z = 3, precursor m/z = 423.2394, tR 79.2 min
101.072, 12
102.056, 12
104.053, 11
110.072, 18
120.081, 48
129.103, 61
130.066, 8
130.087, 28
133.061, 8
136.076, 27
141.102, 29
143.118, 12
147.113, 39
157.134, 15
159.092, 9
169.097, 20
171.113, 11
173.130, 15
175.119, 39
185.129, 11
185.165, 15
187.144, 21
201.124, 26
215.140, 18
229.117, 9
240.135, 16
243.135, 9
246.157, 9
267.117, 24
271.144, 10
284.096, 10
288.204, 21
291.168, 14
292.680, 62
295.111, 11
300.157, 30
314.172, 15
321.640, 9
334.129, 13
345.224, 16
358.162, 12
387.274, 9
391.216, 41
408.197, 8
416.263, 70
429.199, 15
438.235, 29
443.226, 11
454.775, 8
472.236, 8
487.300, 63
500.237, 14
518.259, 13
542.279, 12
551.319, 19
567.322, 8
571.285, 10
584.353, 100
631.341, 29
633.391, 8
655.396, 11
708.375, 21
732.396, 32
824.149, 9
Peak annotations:
ion	m/z
y1 +R	175.119
y2 +A	246.157
y3 +V	345.224
y4 +A	416.263
y5 +A	487.300
y6 +P	584.353
y6^2	292.680
y7 +A	655.396
b2 +LA	185.129
b3 +D	300.157
b5 +LE	542.279
y6-NH3	567.322
a2	157.134
internal AAP	240.135
internal LEA	314.172
internal DLE	358.162
internal ADLE	429.199
immonium E	102.056
Putative peptide: LADLEAAPAAVAR, 0.99
Chemical formula: C55H94N16O18
Calculated mass: 1266.6932 Da
Mass error: +2.5 ppm
Explained intensity: 38%
Cleavages seen: 10 of 12
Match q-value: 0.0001
Residues whose order the peaks leave open: L1-A2, L4-E5
Apparently also in the isolation window: M(ox)FLFGSK, charge 2, m/z 423.21; its peaks: y1 147.113, y3 291.168, b2 295.111, b3 408.197, y4 438.235, y5 551.319

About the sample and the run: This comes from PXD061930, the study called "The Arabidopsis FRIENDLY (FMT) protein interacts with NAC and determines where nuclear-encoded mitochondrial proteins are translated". Species: Arabidopsis thaliana. Peptides were produced with trypsin as the protease. MS/MS acquired on Q Exactive Plus.